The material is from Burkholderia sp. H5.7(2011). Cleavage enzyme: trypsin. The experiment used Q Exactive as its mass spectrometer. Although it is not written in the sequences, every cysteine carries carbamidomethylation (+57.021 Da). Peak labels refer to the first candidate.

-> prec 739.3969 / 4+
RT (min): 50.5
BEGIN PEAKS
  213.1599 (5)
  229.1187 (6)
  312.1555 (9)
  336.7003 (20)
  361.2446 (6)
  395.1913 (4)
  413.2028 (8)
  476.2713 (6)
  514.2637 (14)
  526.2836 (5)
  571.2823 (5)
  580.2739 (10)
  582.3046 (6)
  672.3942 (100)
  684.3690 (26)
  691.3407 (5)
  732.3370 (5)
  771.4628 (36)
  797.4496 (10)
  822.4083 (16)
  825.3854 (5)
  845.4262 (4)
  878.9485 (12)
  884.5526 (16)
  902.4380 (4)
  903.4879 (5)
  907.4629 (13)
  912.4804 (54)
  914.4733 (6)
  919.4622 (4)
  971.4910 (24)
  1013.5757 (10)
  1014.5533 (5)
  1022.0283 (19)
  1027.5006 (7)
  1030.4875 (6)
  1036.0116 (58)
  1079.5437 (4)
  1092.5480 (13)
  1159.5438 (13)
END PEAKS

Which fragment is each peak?
361.2446 -> y(3), 476.2713 -> y(4), 672.3942 -> y(6), 336.7003 -> y(6)++, 771.4628 -> y(7), 884.5526 -> y(8), 1013.5757 -> y(9), 1022.0283 -> y(18)++, 1079.5437 -> y(19)++, 514.2637 -> b(4), 571.2823 -> b(5), 684.3690 -> b(6), 797.4496 -> b(7), 912.4804 -> b(8), 822.4083 -> b(14)++, 878.9485 -> b(15)++, 907.4629 -> b(16)++, 971.4910 -> b(17)++, 1036.0116 -> b(18)++, 1092.5480 -> b(19)++, 1027.5006 -> b(18)-NH3++, 213.1599 -> internal IV, 229.1187 -> internal LD, 312.1555 -> internal PVD, 413.2028 -> internal PVDT, 732.3370 -> internal PEGRYE

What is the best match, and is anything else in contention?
{"ERLDGLLDPEGRYEIGQEIVPVDTLK": 0.99}

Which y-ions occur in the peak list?
y3, y4, y6, y7, y8, y9, y18 and y19.